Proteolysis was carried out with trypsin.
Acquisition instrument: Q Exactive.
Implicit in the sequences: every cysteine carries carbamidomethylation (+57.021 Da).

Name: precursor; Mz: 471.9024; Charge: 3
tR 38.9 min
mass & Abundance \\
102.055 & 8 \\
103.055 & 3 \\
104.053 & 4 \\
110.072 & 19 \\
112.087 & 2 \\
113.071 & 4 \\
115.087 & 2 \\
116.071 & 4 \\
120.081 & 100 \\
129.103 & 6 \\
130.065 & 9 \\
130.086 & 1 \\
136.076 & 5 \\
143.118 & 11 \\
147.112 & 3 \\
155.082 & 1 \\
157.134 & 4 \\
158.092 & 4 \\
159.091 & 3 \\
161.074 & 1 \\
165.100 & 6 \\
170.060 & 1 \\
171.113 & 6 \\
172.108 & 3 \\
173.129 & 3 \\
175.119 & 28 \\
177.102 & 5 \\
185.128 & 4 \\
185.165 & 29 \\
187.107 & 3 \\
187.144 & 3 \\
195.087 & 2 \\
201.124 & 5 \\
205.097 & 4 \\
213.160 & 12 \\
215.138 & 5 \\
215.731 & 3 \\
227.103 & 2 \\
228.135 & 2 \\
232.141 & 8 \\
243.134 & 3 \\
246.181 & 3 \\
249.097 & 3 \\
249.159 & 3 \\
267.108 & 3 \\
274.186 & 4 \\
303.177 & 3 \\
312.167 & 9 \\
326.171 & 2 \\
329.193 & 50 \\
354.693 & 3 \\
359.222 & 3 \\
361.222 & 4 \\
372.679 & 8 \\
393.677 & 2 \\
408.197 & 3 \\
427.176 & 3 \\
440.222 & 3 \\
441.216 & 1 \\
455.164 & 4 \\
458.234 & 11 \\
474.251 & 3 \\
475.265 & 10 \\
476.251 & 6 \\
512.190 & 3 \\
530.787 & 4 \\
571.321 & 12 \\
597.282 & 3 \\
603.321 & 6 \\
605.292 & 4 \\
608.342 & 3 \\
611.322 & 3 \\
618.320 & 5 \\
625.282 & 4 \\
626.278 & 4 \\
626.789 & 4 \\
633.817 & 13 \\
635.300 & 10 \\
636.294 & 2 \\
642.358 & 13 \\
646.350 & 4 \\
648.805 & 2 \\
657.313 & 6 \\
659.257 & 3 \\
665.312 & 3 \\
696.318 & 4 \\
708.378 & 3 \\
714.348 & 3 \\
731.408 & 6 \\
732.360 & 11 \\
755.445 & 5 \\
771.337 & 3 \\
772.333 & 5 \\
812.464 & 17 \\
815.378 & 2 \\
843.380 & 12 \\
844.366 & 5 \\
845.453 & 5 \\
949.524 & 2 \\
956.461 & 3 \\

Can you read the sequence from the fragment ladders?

The precursor appears at m/z 471.9024 with charge 3+; its neutral mass is 1412.685 Da.

The y series goes from the C-terminus, and its starting value is water plus a proton (19.018):
y1 175.119: +156.101 = R
y2 232.141: +57.022 = G
y3 329.193: +97.052 = P
y4 458.234: +129.041 = E
y5 571.321: +113.087 = L/I
y6 642.358: +71.037 = A
y7 755.445: +113.087 = L/I
y8 812.464: +57.019 = G
y9 949.524: +137.060 = H
The gap from the last y ion to the whole peptide (MH+) is 464.17, which corresponds to a gap, left open

b ladder (N-terminus first), start = proton (1.007):
b2 205.097: +204.090 = a gap that may be F + G (this step gives no order)
b 659.257: +454.160 = a gap, left open
b 843.380: +184.123 = a gap that may be A + L/I (this step gives no order)
b 956.461: +113.081 = L/I

Given the precursor mass, the b ion at 205.097 and the y ion at 949.524 break bonds that are 260.08 apart: a gap that may be E + M (this step gives no order)

Sequence with mass gaps: [gap 204.090][gap 260.08]HGLALEPGR. Each L may be isoleucine.

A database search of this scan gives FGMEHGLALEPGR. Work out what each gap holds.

Gap 204.090 -> FG (204.090)
Gap 260.08 -> ME (260.083)
Calculated mass 1412.687 Da; observed 1412.685 Da.

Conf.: very strong, 99%
Assignments: 102.055 -> Imm-E; 104.053 -> Imm-M; 110.072 -> Imm-H; 112.087 -> Imm-R-NH3; 120.081 -> Imm-F; 143.118 -> internal-GL-CO; 155.082 -> internal-PG; 157.134 -> internal-LA-CO; 158.092 -> y1-NH3+; 165.100 -> y3++; 171.113 -> internal-GL; 175.119 -> y1+; 177.102 -> a2+; 185.128 -> internal-LA; 195.087 -> internal-HG; 205.097 -> b2+; 215.138 -> internal-LE-CO; 227.103 -> internal-EP; 232.141 -> y2+; 243.134 -> internal-LE; 249.097 -> internal-EH-H2O; 267.108 -> internal-EH; 312.167 -> y3-NH3+; 329.193 -> y3+; 440.222 -> y4-H2O+; 458.234 -> y4+; 475.265 -> y9++; 530.787 -> y10-H2O++; 571.321 -> y5+; 633.817 -> y12++; 642.358 -> y6+; 659.257 -> b6+; 755.445 -> y7+; 812.464 -> y8+; 843.380 -> b8+; 949.524 -> y9+; 956.461 -> b9+